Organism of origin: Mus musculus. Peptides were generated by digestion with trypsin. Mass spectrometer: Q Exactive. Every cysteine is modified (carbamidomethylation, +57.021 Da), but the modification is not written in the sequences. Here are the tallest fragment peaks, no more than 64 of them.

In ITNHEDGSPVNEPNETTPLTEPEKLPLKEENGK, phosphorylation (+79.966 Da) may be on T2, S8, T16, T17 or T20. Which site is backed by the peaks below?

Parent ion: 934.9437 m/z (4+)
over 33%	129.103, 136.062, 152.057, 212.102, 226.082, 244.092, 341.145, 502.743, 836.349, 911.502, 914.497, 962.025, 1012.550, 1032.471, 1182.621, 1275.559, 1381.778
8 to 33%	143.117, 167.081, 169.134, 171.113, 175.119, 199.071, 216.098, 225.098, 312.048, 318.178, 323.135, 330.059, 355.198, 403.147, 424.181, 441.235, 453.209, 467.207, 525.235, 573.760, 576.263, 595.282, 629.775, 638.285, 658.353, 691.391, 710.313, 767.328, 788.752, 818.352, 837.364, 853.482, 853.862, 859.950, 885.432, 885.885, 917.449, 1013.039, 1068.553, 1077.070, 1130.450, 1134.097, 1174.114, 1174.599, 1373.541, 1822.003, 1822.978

A fit to b5 at 595.282, b6 at 710.313 and b7 at 767.328 is obtained with S8 and not with T2. There is a fit between y18++ at 1012.550, b10 at 1130.450 and y21++ at 1182.621 and S8, and none between y18++ at 1012.550, b10 at 1130.450 and y21++ at 1182.621 and T16. What is seen for y17++ at 962.025, y18++ at 1012.550 and y21++ at 1182.621 fits S8 and does not fit T17. It is on S8, making the peptide ITNHEDGS[+79.9663]PVNEPNETTPLTEPEKLPLKEENGK.

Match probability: 99%
Fragment annotation: {"318.178": "y3", "576.263": "y5", "914.497": "y8", "1381.778": "y12", "691.391": "y12++", "1822.003": "y16", "911.502": "y16++", "962.025": "y17++", "1012.550": "y18++", "1077.070": "y19++", "1134.097": "y20++", "1182.621": "y21++", "788.752": "y21+++", "595.282": "b5", "710.313": "b6", "767.328": "b7", "1130.450": "b10", "1373.541": "b12", "129.103": "y1-H2O", "1068.553": "y19-NH3++", "1174.114": "y21-NH3++", "836.349": "b8-H3PO4", "467.207": "b9-H3PO4++", "1032.471": "b10-H3PO4", "573.760": "b11-H3PO4++", "1275.559": "b12-H3PO4", "638.285": "b12-H3PO4++", "212.102": "PN internal", "216.098": "TN internal", "226.082": "NE-H2O internal", "244.092": "NE internal", "323.135": "NEP-H2O internal", "341.145": "NEP internal", "355.198": "PEK internal", "441.235": "PLTE internal"}